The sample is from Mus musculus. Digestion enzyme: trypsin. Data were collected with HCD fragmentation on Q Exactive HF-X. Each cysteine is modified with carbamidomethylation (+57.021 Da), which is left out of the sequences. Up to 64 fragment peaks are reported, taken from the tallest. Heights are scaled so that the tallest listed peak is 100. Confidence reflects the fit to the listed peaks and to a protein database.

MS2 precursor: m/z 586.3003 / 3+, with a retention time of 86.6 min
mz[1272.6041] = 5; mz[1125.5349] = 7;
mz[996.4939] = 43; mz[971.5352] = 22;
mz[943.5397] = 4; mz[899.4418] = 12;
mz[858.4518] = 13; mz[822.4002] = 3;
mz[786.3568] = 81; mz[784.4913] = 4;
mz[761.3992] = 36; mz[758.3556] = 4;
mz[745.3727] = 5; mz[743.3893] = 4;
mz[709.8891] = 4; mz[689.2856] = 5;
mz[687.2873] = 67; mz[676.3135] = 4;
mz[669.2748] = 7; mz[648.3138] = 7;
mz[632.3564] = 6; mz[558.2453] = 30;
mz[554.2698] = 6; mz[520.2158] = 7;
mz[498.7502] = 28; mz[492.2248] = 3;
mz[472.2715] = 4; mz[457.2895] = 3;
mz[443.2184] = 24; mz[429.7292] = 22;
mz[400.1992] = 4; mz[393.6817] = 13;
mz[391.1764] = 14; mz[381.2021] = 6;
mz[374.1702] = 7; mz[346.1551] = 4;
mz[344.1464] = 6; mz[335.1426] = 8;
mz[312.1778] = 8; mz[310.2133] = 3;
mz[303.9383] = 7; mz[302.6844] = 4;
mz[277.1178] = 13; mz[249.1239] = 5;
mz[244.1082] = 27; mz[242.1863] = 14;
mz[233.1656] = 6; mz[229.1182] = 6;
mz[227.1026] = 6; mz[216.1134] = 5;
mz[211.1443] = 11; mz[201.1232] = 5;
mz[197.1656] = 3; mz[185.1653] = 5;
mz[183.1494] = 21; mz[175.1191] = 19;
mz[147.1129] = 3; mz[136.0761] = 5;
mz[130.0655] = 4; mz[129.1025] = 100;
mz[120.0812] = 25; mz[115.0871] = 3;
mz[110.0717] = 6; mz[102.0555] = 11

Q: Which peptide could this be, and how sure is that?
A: LKGWFEPIVEDMHR (prob. 0.99)

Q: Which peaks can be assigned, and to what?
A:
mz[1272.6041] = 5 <y10>; mz[1125.5349] = 7 <y9>;
mz[996.4939] = 43 <y8>; mz[971.5352] = 22 <b8>;
mz[943.5397] = 4 <a8>; mz[899.4418] = 12 <y7>;
mz[858.4518] = 13 <b7>; mz[822.4002] = 3 <y13++>;
mz[786.3568] = 81 <y6>; mz[784.4913] = 4 <?>;
mz[761.3992] = 36 <b6>; mz[758.3556] = 4 <y12++>;
mz[745.3727] = 5 <?>; mz[743.3893] = 4 <b6-H2O>;
mz[709.8891] = 4 <?>; mz[689.2856] = 5 <?>;
mz[687.2873] = 67 <y5>; mz[676.3135] = 4 <?>;
mz[669.2748] = 7 <y5-H2O>; mz[648.3138] = 7 <?>;
mz[632.3564] = 6 <b5>; mz[558.2453] = 30 <y4>;
mz[554.2698] = 6 <y9-H2O++>; mz[520.2158] = 7 <int GWFE>;
mz[498.7502] = 28 <y8++>; mz[492.2248] = 3 <?>;
mz[472.2715] = 4 <?>; mz[457.2895] = 3 <?>;
mz[443.2184] = 24 <y3>; mz[429.7292] = 22 <b7++>;
mz[400.1992] = 4 <?>; mz[393.6817] = 13 <y6++>;
mz[391.1764] = 14 <int GWF>; mz[381.2021] = 6 <b6++>;
mz[374.1702] = 7 <int FEP>; mz[346.1551] = 4 <?>;
mz[344.1464] = 6 <y5++>; mz[335.1426] = 8 <y5-H2O++>;
mz[312.1778] = 8 <y2>; mz[310.2133] = 3 <int PIV>;
mz[303.9383] = 7 <?>; mz[302.6844] = 4 <?>;
mz[277.1178] = 13 <int FE>; mz[249.1239] = 5 <int FE-CO>;
mz[244.1082] = 27 <int GW>; mz[242.1863] = 14 <b2>;
mz[233.1656] = 6 <?>; mz[229.1182] = 6 <int VE>;
mz[227.1026] = 6 <int EP>; mz[216.1134] = 5 <int GW-CO>;
mz[211.1443] = 11 <int PI>; mz[201.1232] = 5 <int VE-CO>;
mz[197.1656] = 3 <?>; mz[185.1653] = 5 <?>;
mz[183.1494] = 21 <int PI-CO>; mz[175.1191] = 19 <y1>;
mz[147.1129] = 3 <?>; mz[136.0761] = 5 <?>;
mz[130.0655] = 4 <?>; mz[129.1025] = 100 <?>;
mz[120.0812] = 25 <F immonium>; mz[115.0871] = 3 <?>;
mz[110.0717] = 6 <H immonium>; mz[102.0555] = 11 <E immonium>

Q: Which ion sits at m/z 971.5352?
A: m/z 971.5352 is labelled b8, which refers to the first 8 residues (LKGWFEPI), charge 1+.

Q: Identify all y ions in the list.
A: y1, y2, y3, y4, y5, y6, y7, y8, y9, y10, y12 and y13.

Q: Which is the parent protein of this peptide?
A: Apolipoprotein E (Apoe, P08226), residues 271 to 284.

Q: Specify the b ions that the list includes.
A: b2, b5, b6, b7 and b8.